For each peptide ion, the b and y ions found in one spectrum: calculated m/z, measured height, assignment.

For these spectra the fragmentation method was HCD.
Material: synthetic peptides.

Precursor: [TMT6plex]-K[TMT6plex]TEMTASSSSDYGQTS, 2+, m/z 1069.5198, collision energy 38
106.050 / 2 "y1";
207.098 / 7 "y2";
335.156 / 1 "y3";
587.428 / 15 "b1";
647.857 / 13 "b8^2+";
688.476 / 3 "b2";
691.374 / 9 "b9^2+";
734.890 / 6 "b10^2+";
792.403 / 100 "b11^2+";
817.518 / 11 "b3";
873.935 / 9 "b12^2+";
902.445 / 10 "b13^2+";
948.559 / 10 "b4";
966.475 / 5 "b14^2+";
1049.607 / 10 "b5";
1120.644 / 10 "b6";
1207.676 / 7 "b7";
1294.708 / 4 "b8";
1381.740 / 3 "b9";
1468.772 / 2 "b10";
1583.799 / 8 "b11"

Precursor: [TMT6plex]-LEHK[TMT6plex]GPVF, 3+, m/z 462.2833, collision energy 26
166.086 / 8 "y1";
265.155 / 2 "y2";
305.182 / 17 "b3^2+";
343.254 / 3 "b1";
362.207 / 8 "y3";
419.229 / 8 "y4";
457.276 / 6 "y6^2+";
472.297 / 25 "b2";
483.810 / 87 "b4^2+";
512.321 / 100 "b5^2+";
609.356 / 5 "b3";
610.382 / 19 "b7^2+";
776.487 / 13 "y5"

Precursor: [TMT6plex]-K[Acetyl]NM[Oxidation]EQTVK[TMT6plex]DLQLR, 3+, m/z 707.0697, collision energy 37
175.119 / 52 "y1";
257.663 / 2 "b2^2+";
288.203 / 5 "y2";
331.181 / 5 "b3^2+";
395.702 / 3 "b4^2+";
400.276 / 35 "b1";
416.262 / 7 "y3";
501.319 / 6 "y6^2+";
514.319 / 21 "b2";
529.346 / 100 "y4";
550.853 / 13 "y7^2+";
601.377 / 7 "y8^2+";
644.373 / 14 "y5";
661.354 / 2 "b3";
665.406 / 14 "y9^2+";
729.927 / 13 "y10^2+";
790.397 / 5 "b4";
795.932 / 11 "b9^2+";
860.467 / 3 "y12^2+";
916.503 / 4 "b11^2+";
918.455 / 2 "b5";
973.045 / 2 "b12^2+";
1001.630 / 4 "y6";
1100.699 / 3 "y7";
1201.747 / 3 "y8"

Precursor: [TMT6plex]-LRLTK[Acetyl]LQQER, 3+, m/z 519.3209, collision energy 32
175.119 / 100 "y1";
250.181 / 11 "b2^2+";
304.162 / 6 "y2";
337.185 / 4 "y5^2+";
343.254 / 6 "b1";
432.220 / 16 "y3";
442.300 / 21 "b5^2+";
498.842 / 37 "b6^2+";
560.279 / 38 "y4";
562.871 / 46 "b7^2+";
626.901 / 48 "b8^2+";
673.363 / 42 "y5";
691.422 / 98 "b9^2+";
713.487 / 21 "b4";
843.468 / 7 "y6";
1124.735 / 5 "b7"

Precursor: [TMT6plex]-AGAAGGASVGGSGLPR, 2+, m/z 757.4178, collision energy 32
175.119 / 26 "y1";
272.172 / 54 "y2";
301.207 / 100 "b1";
358.229 / 47 "b2";
385.256 / 7 "y3";
429.266 / 99 "b3";
442.277 / 11 "y4";
500.303 / 81 "b4";
529.309 / 8 "y5";
557.324 / 30 "b5";
586.331 / 11 "y6";
614.346 / 23 "b6";
643.352 / 34 "y7";
685.383 / 39 "b7";
742.421 / 45 "y8";
772.415 / 41 "b8";
829.453 / 27 "y9";
871.484 / 31 "b9";
900.490 / 12 "y10";
928.505 / 14 "b10";
957.511 / 23 "y11";
985.526 / 9 "b11";
1014.533 / 73 "y12";
1072.558 / 12 "b12";
1085.570 / 64 "y13";
1129.580 / 43 "b13";
1156.607 / 24 "y14";
1213.628 / 91 "y15";
1242.664 / 57 "b14"

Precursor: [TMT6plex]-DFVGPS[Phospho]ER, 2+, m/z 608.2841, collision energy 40
175.119 / 100 "y1";
304.162 / 21 "y2";
345.197 / 84 "b1";
492.266 / 81 "b2";
591.334 / 69 "b3";
648.355 / 79 "b4";
745.408 / 3 "b5"

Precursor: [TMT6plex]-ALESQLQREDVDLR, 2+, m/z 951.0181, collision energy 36
175.119 / 16 "y1";
288.203 / 100 "y2";
301.207 / 7 "b1";
403.230 / 1 "y3";
414.291 / 3 "b2";
502.298 / 12 "y4";
543.334 / 5 "b3";
578.338 / 1 "b8^2+";
617.325 / 3 "y5";
630.366 / 2 "b4";
679.855 / 3 "y11^2+";
700.373 / 5 "b10^2+";
746.368 / 1 "y6";
758.425 / 6 "b5";
807.420 / 10 "b12^2+";
863.962 / 4 "b13^2+";
871.509 / 3 "b6";
999.567 / 3 "b7";
1155.668 / 1 "b8";
1284.711 / 1 "b9";
1358.702 / 1 "y11";
1399.738 / 15 "b10";
1498.806 / 1 "b11";
1613.833 / 31 "b12";
1726.917 / 2 "b13"

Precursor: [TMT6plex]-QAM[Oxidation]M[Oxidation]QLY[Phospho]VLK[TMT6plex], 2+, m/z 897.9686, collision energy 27
358.229 / 61 "b1";
376.276 / 100 "y1";
429.266 / 31 "b2";
489.360 / 35 "y2";
576.301 / 19 "b3";
588.428 / 20 "y3";
719.358 / 5 "y9^2+";
723.337 / 9 "b4";
831.458 / 21 "y4";
851.395 / 15 "b5";
944.542 / 17 "y5";
964.479 / 10 "b6";
1207.509 / 5 "b7";
1219.636 / 9 "y7";
1306.577 / 10 "b8";
1366.671 / 9 "y8";
1419.661 / 24 "b9";
1437.708 / 17 "y9"

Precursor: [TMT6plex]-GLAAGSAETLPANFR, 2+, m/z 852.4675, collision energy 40
175.119 / 56 "y1";
287.192 / 100 "b1";
322.187 / 18 "y2";
400.276 / 89 "b2";
436.230 / 9 "y3";
471.313 / 77 "b3";
507.267 / 5 "y4";
542.350 / 42 "b4";
599.371 / 33 "b5";
604.320 / 52 "y5";
686.403 / 48 "b6";
717.404 / 18 "y6";
757.441 / 35 "b7";
818.452 / 31 "y7";
886.483 / 53 "b8";
947.495 / 7 "y8";
987.531 / 39 "b9";
1018.532 / 9 "y9";
1100.615 / 11 "b10";
1105.564 / 6 "y10";
1162.585 / 18 "y11";
1233.622 / 18 "y12";
1304.659 / 17 "y13";
1417.743 / 6 "y14"

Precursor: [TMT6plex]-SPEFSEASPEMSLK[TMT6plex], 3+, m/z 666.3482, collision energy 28
317.202 / 8 "b1";
376.276 / 65 "y1";
467.267 / 100 "y6^2+";
489.360 / 35 "y2";
510.783 / 18 "y7^2+";
543.298 / 18 "b3";
576.392 / 63 "y3";
690.366 / 29 "b4";
707.432 / 49 "y4";
777.398 / 12 "b5";
836.475 / 14 "y5";
906.441 / 31 "b6";
933.528 / 64 "y6";
977.478 / 35 "b7";
1064.510 / 81 "b8"

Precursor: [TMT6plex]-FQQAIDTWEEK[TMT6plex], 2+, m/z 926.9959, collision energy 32
376.276 / 76 "y1";
377.239 / 68 "b1";
505.318 / 100 "y2";
633.356 / 58 "b3";
634.361 / 43 "y3";
704.393 / 63 "b4";
817.477 / 39 "b5";
820.440 / 26 "y4";
921.488 / 70 "y5";
932.504 / 75 "b6";
1033.552 / 17 "b7";
1036.515 / 38 "y6";
1149.599 / 21 "y7";
1219.631 / 8 "b8";
1220.636 / 23 "y8";
1348.695 / 25 "y9";
1476.753 / 11 "y10";
1477.716 / 15 "b10"